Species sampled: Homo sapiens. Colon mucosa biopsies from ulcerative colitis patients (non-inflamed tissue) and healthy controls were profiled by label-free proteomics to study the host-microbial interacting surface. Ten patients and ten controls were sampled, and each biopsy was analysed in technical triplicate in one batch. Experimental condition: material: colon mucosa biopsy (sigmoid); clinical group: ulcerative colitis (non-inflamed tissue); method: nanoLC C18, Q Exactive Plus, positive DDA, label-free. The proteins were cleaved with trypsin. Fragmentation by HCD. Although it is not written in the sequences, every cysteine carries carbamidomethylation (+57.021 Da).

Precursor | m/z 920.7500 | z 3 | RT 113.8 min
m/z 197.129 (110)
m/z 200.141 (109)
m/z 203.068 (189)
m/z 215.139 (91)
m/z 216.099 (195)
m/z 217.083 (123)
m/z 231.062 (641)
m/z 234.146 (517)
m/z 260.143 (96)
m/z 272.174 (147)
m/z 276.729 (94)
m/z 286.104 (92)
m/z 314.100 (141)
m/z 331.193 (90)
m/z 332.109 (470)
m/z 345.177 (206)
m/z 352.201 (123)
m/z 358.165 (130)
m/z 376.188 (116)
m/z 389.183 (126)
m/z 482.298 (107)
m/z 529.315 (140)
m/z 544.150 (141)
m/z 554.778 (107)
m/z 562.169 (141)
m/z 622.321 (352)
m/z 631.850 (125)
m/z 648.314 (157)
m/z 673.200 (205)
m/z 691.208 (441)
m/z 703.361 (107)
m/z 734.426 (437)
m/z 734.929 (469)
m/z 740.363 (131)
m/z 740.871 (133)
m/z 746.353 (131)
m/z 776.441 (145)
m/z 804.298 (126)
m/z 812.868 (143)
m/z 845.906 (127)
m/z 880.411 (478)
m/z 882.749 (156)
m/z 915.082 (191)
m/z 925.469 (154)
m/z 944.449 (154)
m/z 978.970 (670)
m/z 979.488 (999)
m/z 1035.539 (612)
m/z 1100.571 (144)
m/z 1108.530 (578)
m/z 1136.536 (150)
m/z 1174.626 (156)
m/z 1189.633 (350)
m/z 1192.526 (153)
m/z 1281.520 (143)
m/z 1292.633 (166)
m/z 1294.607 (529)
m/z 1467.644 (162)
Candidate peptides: {"DDTDDEIAKYDGKWEVEEMKESK": "firm"}
Mods: none
Formula: C117H178N28O47S
Bond coverage: 13 of 22
Observed mass: 2759.228 Da
Order taken from the database: A8-D11, G12-K13, M19-E21, S22-K23
Peak assignments: 200.141 [int(AK)], 203.068 [a2], 217.083 [int(DT)], 231.062 [b2], 234.146 [y2], 260.143 [int(MK)], 314.100 [b3-18], 332.109 [b3], 345.177 [y3-18], 358.165 [int(DEI)], 376.188 [y6(2+)], 544.150 [b5-18], 562.169 [b5], 622.321 [y5], 673.200 [b6-18], 691.208 [b6], 740.363 [y12(2+)], 740.871 [y12(2+) M+1], 804.298 [b7], 880.411 [y7], 915.082 [parent-17(3+)], 978.970 [y16(2+)], 979.488 [y8], 1108.530 [y9], 1281.520 [b11], 1294.607 [y10]